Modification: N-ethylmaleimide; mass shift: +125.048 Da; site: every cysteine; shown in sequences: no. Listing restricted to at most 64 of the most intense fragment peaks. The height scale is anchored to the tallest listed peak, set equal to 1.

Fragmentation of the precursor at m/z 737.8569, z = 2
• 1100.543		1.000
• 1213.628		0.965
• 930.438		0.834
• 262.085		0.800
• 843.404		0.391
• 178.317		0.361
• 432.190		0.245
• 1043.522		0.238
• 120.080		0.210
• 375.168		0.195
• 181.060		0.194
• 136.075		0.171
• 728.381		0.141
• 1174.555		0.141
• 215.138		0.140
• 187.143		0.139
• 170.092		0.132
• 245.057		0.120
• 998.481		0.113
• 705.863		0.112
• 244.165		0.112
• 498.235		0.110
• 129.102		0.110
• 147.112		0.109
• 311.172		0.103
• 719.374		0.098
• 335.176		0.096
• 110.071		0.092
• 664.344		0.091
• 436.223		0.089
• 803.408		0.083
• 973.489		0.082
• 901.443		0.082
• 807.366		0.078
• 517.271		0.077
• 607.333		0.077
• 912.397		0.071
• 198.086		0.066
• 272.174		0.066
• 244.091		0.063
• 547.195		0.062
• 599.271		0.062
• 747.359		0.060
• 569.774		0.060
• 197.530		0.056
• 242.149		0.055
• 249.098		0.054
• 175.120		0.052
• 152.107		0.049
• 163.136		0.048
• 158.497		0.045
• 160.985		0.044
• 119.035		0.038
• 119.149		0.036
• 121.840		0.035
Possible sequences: {"NM(ox)LGISPFTYGMK": "confident"}
Mods: oxidation on M2 | Neutral mass: 1473.699 Da | Residues whose order the peaks leave open: N1-M2, P7-T9, G11-M12
Interpreted peaks: {"y1": 147.11, "y3": 335.18, "y4": 498.24, "y7": 843.40, "y8": 930.44, "y9": 1043.52, "y10": 1100.54, "y11": 1213.63, "b2": 262.09, "b3": 375.17, "b4": 432.19, "y1-18": 129.10, "b2-64": 198.09, "b2-17": 245.06, "b3-64": 311.17, "imm(F)": 120.08, "imm(Y)": 136.08}

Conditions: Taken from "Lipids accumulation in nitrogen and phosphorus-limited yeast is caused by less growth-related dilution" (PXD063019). The study's record names Yarrowia lipolytica and Rhodotorula toruloides. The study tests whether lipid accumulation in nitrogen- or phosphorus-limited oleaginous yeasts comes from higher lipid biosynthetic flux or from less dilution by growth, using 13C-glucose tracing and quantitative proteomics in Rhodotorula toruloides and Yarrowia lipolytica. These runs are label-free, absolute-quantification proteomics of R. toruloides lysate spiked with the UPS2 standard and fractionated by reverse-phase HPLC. The sample: strain: IFO0880; material: cells; method: label-free data-dependent acquisition, Orbitrap Fusion Lumos. The proteins were cleaved with trypsin. Tandem mass spectra were obtained by HCD.